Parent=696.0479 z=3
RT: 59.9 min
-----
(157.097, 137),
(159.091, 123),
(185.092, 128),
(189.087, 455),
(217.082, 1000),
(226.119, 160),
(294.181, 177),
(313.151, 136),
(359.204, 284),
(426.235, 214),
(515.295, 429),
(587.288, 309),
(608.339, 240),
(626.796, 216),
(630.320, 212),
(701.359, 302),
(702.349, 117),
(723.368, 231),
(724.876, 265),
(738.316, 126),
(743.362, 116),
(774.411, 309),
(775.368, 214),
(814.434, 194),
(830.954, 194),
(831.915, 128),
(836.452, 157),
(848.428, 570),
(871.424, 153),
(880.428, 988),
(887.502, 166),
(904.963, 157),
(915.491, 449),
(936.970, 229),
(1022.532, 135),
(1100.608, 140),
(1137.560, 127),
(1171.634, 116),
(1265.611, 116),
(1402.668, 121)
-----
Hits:
  SPQLLVYNAK(+57.02)TLADGVPSR [0.75]
Peak assignments:
-----
(157.097, 137) "a2",
(159.091, 123) "n/a",
(185.092, 128) "b2",
(189.087, 455) "n/a",
(217.082, 1000) "n/a",
(226.119, 160) "n/a",
(294.181, 177) "n/a",
(313.151, 136) "b3",
(359.204, 284) "y3",
(426.235, 214) "b4",
(515.295, 429) "y5",
(587.288, 309) "n/a",
(608.339, 240) "n/a",
(626.796, 216) "n/a",
(630.320, 212) "y6",
(701.359, 302) "y7",
(702.349, 117) "n/a",
(723.368, 231) "n/a",
(724.876, 265) "y13++",
(738.316, 126) "n/a",
(743.362, 116) "n/a",
(774.411, 309) "y14++",
(775.368, 214) "n/a",
(814.434, 194) "y8",
(830.954, 194) "y15++",
(831.915, 128) "n/a",
(836.452, 157) "n/a",
(848.428, 570) "n/a",
(871.424, 153) "n/a",
(880.428, 988) "n/a",
(887.502, 166) "y16++",
(904.963, 157) "n/a",
(915.491, 449) "b8",
(936.970, 229) "n/a",
(1022.532, 135) "n/a",
(1100.608, 140) "y10",
(1137.560, 127) "n/a",
(1171.634, 116) "b10",
(1265.611, 116) "n/a",
(1402.668, 121) "n/a"
-----

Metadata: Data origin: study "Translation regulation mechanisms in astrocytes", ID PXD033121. organism=Mus musculus. Protein cleavage by trypsin. Precursors were fragmented using HCD; instrument: Q Exactive HF.